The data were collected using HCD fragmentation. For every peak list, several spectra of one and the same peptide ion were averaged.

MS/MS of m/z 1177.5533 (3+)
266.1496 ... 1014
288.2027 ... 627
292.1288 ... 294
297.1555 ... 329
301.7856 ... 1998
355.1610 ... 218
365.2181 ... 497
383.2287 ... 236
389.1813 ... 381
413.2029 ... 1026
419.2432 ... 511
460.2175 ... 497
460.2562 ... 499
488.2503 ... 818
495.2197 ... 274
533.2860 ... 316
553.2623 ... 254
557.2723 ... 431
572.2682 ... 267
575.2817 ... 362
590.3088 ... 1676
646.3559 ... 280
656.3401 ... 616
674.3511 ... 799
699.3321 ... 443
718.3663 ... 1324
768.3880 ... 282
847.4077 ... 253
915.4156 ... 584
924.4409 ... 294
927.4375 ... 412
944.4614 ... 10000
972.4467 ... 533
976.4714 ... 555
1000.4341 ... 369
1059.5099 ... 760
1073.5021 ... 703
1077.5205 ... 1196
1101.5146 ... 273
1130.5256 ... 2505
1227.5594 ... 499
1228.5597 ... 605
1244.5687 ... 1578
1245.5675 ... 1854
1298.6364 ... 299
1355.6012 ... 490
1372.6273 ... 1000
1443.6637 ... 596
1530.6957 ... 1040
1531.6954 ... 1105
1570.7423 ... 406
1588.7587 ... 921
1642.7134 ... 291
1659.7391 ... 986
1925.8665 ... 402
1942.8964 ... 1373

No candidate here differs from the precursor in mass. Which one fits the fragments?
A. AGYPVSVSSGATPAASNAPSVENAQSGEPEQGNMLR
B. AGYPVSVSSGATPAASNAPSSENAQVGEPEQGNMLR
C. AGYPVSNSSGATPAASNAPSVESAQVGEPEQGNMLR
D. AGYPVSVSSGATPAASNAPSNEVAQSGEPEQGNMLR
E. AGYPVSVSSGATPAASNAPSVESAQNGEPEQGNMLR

Option: E; peptide: AGYPVSVSSGATPAASNAPSVESAQNGEPEQGNMLR.

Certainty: 0.99
Peaks accounted for:
288.2027	y2
292.1288	b3
355.1610	internal-PEQ
383.2287	internal-PVSV
389.1813	b4
413.2029	internal-PSVE
419.2432	y3
460.2562	a5
488.2503	b5
533.2860	y4
557.2723	b6-H2O
575.2817	b6
590.3088	y5
646.3559	a7
656.3401	b7-H2O
674.3511	b7
718.3663	y6
847.4077	y7
927.4375	y8-NH3
944.4614	y8
976.4714	b11
1059.5099	b12-H2O
1073.5021	y9
1077.5205	b12
1130.5256	y10
1227.5594	y24++
1244.5687	y11
1245.5675	y11 isotope
1298.6364	b15-H2O
1355.6012	y12-NH3
1372.6273	y12
1443.6637	y13
1530.6957	y14
1531.6954	y14 isotope
1570.7423	b18-H2O
1588.7587	b18
1642.7134	y15-NH3
1659.7391	y15
1925.8665	y18-NH3
1942.8964	y18